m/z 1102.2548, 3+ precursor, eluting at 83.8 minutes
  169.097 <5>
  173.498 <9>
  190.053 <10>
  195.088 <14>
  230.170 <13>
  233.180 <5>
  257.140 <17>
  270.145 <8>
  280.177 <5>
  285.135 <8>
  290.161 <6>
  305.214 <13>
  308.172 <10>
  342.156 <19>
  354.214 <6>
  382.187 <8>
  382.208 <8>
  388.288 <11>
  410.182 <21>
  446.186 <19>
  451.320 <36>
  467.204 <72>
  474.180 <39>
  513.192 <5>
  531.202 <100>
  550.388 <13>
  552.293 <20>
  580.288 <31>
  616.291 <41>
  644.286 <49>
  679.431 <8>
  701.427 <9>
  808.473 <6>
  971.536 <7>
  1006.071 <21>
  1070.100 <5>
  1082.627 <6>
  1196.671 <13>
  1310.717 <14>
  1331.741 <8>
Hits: {"(ac)-M(ox)FHGIPATPGVGAPGNK(tmtpro)PELYEEVK(tmtpro)": "99%"}
Modifications: acetylation on the N-terminus, oxidation on M1, a TMTpro tag on K17 and a TMTpro tag on K25
Explained intensity: 87%
Backbone bonds with an ion: 13 of 24
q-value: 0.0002
Residues the ladder does not order: F2-H3, P6-T8, P9-V11, G12-A13, P14-K17, P18-L20
Assigned peaks:
531.202 b4
467.204 b4-CH4SO
644.286 b5
616.291 a5
474.180 b3
451.320 y1
580.288 b5-CH4SO
1006.071 y12 2+
410.182 b3-CH4SO
446.186 a3
342.156 internal FHG
257.140 internal FH-CO
195.088 internal HG
1310.717 y8
305.214 cleaved tag
1196.671 y17 2+
550.388 y2
190.053 b1
308.172 internal HGI
701.427 internal PGNK(tmtpro)
679.431 y3
382.208 internal PGVGA
270.145 internal PAT
285.135 internal FH
971.536 y5
808.473 y4
513.192 b4-H2O
1070.100 y14 2+
169.097 internal PA

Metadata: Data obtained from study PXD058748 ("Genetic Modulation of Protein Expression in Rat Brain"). organism=Rattus norvegicus. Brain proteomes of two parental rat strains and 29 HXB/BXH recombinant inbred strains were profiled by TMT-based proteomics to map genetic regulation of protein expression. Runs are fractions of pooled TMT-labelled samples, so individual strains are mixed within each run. Recorded for this sample: material: whole brain. Proteins were subjected to digestion with trypsin. MS2 spectra: HCD, acquired on Orbitrap Fusion.